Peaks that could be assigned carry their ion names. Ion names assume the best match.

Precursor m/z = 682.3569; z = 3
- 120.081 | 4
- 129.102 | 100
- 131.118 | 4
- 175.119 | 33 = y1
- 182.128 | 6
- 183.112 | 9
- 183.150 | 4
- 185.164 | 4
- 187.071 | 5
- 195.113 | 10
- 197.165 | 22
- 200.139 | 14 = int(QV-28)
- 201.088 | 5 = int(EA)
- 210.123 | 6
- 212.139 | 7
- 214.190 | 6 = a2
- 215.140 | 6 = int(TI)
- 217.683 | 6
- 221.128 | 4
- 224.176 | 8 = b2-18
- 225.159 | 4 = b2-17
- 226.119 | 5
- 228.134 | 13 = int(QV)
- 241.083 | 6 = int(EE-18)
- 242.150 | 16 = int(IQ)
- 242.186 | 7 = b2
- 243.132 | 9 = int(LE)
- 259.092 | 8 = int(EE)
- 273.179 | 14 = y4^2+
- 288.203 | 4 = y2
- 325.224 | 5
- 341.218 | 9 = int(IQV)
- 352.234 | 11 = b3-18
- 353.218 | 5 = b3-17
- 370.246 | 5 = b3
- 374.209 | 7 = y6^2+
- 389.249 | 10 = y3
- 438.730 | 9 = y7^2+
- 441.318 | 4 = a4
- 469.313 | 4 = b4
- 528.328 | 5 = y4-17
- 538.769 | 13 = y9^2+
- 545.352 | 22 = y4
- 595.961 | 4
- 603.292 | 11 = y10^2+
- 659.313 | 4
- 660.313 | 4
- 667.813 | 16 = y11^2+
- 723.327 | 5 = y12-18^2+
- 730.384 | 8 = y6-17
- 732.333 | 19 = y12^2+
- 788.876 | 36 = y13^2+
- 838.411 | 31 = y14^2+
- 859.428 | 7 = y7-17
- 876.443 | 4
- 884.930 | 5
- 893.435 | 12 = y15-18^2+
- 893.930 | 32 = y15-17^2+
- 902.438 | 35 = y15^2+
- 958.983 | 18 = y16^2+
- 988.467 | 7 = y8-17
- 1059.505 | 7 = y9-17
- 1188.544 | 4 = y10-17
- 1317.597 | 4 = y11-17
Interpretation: KIQVLEEEAEESDRTIR (0.99)
Formula: C85H145N25O33 | Calculated monoisotopic mass: 2044.0437 Da | Explained intensity: 70% | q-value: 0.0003 | From protein: Tropomyosin (AA0117_g6059, A0A177DN76) | Residues: 87-103 | Observed mass: 2044.049 Da | Order not fixed by the main ion series: A9-E10, S12-D13

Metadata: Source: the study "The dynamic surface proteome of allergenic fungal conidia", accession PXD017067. The sample: organism: Alternaria alternata; material: resting conidia. Protease: trypsin. Instrument of acquisition: Q Exactive.